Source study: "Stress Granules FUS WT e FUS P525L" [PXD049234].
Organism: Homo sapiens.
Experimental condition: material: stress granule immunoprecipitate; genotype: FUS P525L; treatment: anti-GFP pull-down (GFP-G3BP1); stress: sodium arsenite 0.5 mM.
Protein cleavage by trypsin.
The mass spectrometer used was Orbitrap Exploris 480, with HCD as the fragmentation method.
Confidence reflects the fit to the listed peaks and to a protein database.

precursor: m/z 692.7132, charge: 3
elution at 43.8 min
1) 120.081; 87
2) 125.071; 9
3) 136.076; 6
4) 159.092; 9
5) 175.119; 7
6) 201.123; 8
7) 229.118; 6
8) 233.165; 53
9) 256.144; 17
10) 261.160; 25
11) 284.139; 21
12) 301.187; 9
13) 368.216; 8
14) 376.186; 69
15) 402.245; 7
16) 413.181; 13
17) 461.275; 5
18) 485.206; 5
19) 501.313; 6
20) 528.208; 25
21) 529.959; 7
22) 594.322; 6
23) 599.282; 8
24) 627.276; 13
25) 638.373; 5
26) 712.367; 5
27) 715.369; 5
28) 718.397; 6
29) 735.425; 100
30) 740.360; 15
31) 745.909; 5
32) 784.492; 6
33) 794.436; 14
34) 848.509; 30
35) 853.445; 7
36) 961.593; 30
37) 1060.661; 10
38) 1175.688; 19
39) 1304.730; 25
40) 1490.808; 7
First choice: FLDLPWEDVLLPHVLNR
Estimated probability: 99%
Elemental formula: C99H150N24O25 | Calculated mass: 2075.1204 Da | Mass error: -1.3 ppm | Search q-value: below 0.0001 | Protein: F-box/LRR-repeat protein 15 (FBXL15, Q9H469) | Location: 19-35 | Measured neutral mass: 2075.118 Da | Stretches of unproven order: F1-L2, L15-N16
Ion assignments: 120.081 [immonium F]; 159.092 [immonium W]; 175.119 [y1]; 201.123 [int LD-CO]; 229.118 [int LD]; 233.165 [a2]; 256.144 [int PW-CO]; 261.160 [b2]; 284.139 [int PW]; 368.216 [y6(2+)]; 376.186 [b3]; 402.245 [y3]; 413.181 [int PWE]; 501.313 [y4]; 528.208 [int PWED]; 627.276 [int PWEDV]; 638.373 [y5]; 718.397 [y6-NH3]; 735.425 [y6]; 740.360 [int PWEDVL]; 745.909 [y12(2+)]; 794.436 [y13(2+)]; 848.509 [y7]; 961.593 [y8]; 1060.661 [y9]; 1175.688 [y10]; 1304.730 [y11]; 1490.808 [y12]